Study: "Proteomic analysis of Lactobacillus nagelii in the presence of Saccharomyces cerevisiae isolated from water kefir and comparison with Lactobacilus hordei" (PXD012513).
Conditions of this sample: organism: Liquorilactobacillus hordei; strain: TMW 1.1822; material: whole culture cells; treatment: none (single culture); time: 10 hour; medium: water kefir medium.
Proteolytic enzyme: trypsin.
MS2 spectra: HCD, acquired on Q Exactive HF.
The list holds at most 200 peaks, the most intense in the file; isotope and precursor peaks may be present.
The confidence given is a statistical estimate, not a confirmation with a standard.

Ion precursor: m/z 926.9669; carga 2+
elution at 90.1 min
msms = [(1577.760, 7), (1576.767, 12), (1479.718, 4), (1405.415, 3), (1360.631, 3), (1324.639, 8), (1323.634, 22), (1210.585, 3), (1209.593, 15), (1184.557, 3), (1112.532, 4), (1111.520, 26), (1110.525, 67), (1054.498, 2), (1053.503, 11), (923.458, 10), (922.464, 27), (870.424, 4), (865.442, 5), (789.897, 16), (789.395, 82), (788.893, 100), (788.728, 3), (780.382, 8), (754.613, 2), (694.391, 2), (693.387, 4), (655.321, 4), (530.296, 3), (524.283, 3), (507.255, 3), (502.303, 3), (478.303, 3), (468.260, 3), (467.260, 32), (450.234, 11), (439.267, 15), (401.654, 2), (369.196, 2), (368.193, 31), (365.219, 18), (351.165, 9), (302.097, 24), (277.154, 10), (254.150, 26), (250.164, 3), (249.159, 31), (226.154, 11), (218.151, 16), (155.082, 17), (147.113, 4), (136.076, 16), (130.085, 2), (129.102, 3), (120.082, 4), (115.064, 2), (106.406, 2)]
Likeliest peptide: IYPGVNVGMGGDNTLFAK [99%]
Chemical formula: C83H129N21O25S | Precursor error: +0.2 ppm | Explained intensity: 86% | Cleavages seen: 14 of 17 | Neutral mass: 1851.919 Da | Residues whose order the peaks leave open: G4-V5, G11-D12, N13-T14
What each peak is:
- 120.082: imm. F
- 129.102: y1-H2O
- 130.085: y1-NH3
- 136.076: imm. Y
- 147.113: y1
- 155.082: int(PG)
- 218.151: y2
- 249.159: a2
- 250.164: a2 13C
- 254.150: int(PGV)
- 277.154: b2
- 365.219: y3
- 368.193: int(PGVN)
- 369.196: int(PGVN) 13C
- 467.260: int(PGVNV)
- 468.260: int(PGVNV) 13C
- 478.303: y4
- 502.303: a5
- 524.283: int(PGVNVG)
- 530.296: b5
- 693.387: y6
- 694.391: y6 13C
- 780.382: y16-NH3^2
- 788.893: y16^2
- 789.395: y16^2 13C
- 789.897: y16^2 13C2
- 865.442: y8
- 870.424: y17^2
- 922.464: y9
- 1053.503: y10
- 1054.498: y10 13C
- 1110.525: y11
- 1111.520: y11 13C
- 1112.532: y11 13C2
- 1209.593: y12
- 1323.634: y13
- 1324.639: y13 13C
- 1479.718: y15
- 1576.767: y16
- 1577.760: y16 13C